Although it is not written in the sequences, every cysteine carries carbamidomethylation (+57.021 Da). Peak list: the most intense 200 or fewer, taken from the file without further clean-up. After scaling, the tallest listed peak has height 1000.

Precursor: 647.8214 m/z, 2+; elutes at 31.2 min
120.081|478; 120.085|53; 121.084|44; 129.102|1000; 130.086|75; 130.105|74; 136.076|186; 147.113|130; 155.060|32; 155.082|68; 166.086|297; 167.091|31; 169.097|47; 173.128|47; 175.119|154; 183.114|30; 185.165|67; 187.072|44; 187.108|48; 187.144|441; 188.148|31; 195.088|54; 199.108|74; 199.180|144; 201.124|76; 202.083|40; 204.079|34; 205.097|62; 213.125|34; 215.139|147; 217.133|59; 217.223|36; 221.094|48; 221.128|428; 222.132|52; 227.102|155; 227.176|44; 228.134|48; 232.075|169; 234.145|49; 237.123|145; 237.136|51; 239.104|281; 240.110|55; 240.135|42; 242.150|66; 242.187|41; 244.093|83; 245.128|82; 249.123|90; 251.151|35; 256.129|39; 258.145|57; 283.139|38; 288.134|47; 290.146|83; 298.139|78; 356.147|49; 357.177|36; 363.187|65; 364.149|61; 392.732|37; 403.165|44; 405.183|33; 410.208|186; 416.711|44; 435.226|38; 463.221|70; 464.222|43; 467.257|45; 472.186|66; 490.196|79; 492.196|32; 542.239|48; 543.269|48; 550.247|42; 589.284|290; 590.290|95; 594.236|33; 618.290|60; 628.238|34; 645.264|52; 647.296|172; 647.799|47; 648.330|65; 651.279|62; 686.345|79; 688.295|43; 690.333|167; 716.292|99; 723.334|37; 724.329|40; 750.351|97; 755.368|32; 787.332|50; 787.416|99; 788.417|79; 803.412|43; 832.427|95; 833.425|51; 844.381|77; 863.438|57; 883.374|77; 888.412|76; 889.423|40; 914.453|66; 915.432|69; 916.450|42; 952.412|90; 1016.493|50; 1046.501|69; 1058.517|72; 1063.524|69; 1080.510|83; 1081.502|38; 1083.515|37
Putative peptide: TLKPGTM(ox)SPEAF [0.50]
Measured neutral mass: 1293.628 Da
Labelled peaks: 166.086 [y1], 237.123 [y2], 463.221 [y4], 550.247 [y5], 952.412 [y9], 1080.510 [y10], 215.139 [b2], 832.427 [b8], 416.711 [b8++], 1058.517 [b10], 888.412 [y9-CH4SO], 187.144 [a2], 256.129 [int PGT], 298.139 [int PEA], 403.165 [int PGTM(ox)], 490.196 [int PGTM(ox)S], 120.081 [F immonium], 121.084 [F immonium isotope], 167.091 [y1 isotope], 188.148 [a2 isotope], 464.222 [y4 isotope], 833.425 [b8 isotope], 889.423 [y9-CH4SO isotope]

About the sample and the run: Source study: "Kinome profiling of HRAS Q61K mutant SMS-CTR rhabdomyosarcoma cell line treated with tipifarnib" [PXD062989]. The sample was obtained from Homo sapiens. Sample conditions: strain: SMS-CTR; material: rhabdomyosarcoma cell line; genotype: HRAS Q61K mutant; extract: multiplexed kinase inhibitor bead enrichment. Peptides were produced with trypsin as the protease. Instrument: Q Exactive HF, HCD.